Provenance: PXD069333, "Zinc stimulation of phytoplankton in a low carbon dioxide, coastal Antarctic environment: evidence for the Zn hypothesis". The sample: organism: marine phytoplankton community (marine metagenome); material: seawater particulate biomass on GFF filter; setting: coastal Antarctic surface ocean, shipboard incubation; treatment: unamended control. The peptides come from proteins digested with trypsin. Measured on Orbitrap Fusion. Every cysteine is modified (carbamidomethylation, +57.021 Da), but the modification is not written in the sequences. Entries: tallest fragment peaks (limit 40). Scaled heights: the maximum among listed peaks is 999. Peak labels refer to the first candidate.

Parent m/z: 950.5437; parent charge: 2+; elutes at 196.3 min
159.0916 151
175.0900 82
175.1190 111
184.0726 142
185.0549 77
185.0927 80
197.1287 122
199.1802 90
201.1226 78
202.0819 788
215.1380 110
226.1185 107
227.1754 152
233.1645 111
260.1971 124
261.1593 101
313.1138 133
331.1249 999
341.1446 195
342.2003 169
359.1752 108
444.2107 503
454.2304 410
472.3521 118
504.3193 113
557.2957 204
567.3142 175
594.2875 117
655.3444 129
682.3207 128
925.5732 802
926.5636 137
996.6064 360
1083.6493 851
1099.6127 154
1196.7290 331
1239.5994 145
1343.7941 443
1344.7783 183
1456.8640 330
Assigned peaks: 184.0726 b2-H2O, 185.0549 b2-NH3, 199.1802 IL-CO internal, 201.1226 IS internal, 202.0819 b2, 227.1754 IL internal, 233.1645 LF-CO internal, 260.1971 y2, 261.1593 LF internal, 313.1138 b3-H2O, 331.1249 b3, 341.1446 PEN internal, 444.2107 b4, 454.2304 PENI internal, 472.3521 y4, 557.2957 b5, 567.3142 PENIL internal, 925.5732 y8, 996.6064 y9, 1083.6493 y10, 1196.7290 y11, 1343.7941 y12, 1456.8640 y13
Candidate: NSEILFISAPENILVLK (0.99)
Modifications: none | Formula: C88H146N20O26 | Monoisotopic mass: 1899.0717 Da | Precursor error: +0.6 ppm | Intensity explained: 78% | Bonds covered: 10 of 16 | Residues whose order the peaks leave open: N1-S2, P10-I13, L14-V15, L16-K17